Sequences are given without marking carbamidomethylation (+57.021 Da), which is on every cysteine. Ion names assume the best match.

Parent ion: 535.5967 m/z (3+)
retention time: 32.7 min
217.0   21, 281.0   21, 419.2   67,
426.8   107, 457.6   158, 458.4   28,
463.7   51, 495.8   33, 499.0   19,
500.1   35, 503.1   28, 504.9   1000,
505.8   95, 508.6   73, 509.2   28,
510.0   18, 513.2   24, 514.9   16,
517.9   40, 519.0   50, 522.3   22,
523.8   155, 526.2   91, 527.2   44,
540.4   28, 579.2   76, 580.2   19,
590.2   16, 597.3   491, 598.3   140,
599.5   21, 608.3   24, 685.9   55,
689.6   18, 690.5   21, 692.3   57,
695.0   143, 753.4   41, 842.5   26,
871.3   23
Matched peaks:
* 217.0 = b2
* 419.2 = y3
* 426.8 = y7^2
* 457.6 = b9^2
* 504.9 = y9^2
* 526.2 = b5
* 540.4 = y10^2
* 579.2 = b6-18
* 580.2 = b6-18+i
* 597.3 = b6
* 598.3 = b6+i
* 692.3 = y6
* 695.0 = y13^2
* 753.4 = b8
Interpretation: DTPVLAGVCGTDPFR
Confidence: highly likely, 90%
PTMs: only the fixed ones | Calculated monoisotopic mass: 1603.7664 Da | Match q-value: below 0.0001 | From protein: Phosphoenolpyruvate hydrolase family protein (B2M23_05605, A0AAC9QSX3) | Position in protein: 87-101 | Taxon: Eubacterium limosum | Order not fixed by the main ion series: D1-T2, P3-L5, G7-V8, G10-D12, P13-R15

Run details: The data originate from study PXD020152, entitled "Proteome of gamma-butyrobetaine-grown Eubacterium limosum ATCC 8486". The sample was obtained from Eubacterium limosum. Conditions of this sample: strain: ATCC 8486; genome: CP019962.1; material: cells; treatment: gamma-butyrobetaine as growth substrate; dose: 50 mM; medium: defined anaerobic low salt medium. Proteins were subjected to digestion with trypsin. Instrument used: Orbitrap Fusion. The fragment scans are low resolution (about ±0.5 m/z).